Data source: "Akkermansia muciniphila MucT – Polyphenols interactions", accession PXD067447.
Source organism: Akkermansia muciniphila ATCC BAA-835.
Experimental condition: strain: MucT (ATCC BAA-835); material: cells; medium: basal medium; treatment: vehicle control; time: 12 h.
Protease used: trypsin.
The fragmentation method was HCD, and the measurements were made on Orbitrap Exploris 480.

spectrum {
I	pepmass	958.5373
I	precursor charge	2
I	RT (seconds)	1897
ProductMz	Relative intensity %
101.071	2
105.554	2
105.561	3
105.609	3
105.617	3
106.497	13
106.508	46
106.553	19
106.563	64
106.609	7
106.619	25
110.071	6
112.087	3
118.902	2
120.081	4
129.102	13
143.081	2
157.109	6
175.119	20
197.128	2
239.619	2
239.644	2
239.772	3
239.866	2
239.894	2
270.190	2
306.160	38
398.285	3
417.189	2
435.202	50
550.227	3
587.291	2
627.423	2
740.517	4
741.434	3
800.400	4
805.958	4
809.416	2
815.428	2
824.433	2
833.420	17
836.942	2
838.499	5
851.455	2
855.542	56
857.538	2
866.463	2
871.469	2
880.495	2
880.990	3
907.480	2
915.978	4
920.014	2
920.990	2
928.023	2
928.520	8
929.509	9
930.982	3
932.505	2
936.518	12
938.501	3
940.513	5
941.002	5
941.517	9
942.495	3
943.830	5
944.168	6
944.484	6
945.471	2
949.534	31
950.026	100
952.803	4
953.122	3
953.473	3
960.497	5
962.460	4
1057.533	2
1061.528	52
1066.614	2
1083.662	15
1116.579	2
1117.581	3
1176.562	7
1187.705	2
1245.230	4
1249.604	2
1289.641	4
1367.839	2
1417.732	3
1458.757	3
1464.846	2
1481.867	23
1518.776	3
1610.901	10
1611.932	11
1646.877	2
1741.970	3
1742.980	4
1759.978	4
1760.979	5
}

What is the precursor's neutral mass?
Applying (m/z − 1.00728) × 2 yields 1915.060 Da.

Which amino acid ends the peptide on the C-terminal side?
R (arginine).

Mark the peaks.
950.026 (precursor-NH3²⁺); 855.542 (b7); 1061.528 (y9); 435.202 (y3); 306.160 (y2); 949.534 (precursor-H2O²⁺); 1481.867 (b13); 175.119 (y1); 833.420 (y7); 1083.662 (b9); 1610.901 (b14); 1176.562 (y10); 157.109 (y1-H2O); 1760.979 (y15 13C); 838.499 (b7-NH3); 740.517 (b6); 1289.641 (y11); 1742.980 (b15 13C); 962.460 (y8); 1759.978 (y15); 805.958 (b14²⁺); 1417.732 (y12); 880.990 (y15²⁺ 13C); 741.434 (b13²⁺); 398.285 (b3); 550.227 (y4); 1518.776 (y13); 1741.970 (b15); 112.087 (Imm-R-NH3); 880.495 (y15²⁺); 815.428 (y14-NH3²⁺); 1646.877 (y14); 1464.846 (b13-NH3); 1066.614 (b9-NH3); 871.469 (b15²⁺); 627.423 (b5); 270.190 (b2); 417.189 (y3-H2O)

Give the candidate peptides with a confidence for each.
1. RLKTKLDVEGILDEMR [secure]

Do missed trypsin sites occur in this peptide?
n = 3; after R1, K3 and K5.

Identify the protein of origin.
Small ribosomal subunit protein bS21 (rpsU, B2UNE2), residues 18 to 33.

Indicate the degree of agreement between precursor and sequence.
Error in ppm: +2.1 (calculated m/z 958.5353).

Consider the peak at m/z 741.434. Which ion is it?
Identity of m/z 741.434: b13²⁺ - the first 13 residues (RLKTKLDVEGILD), charge 2+.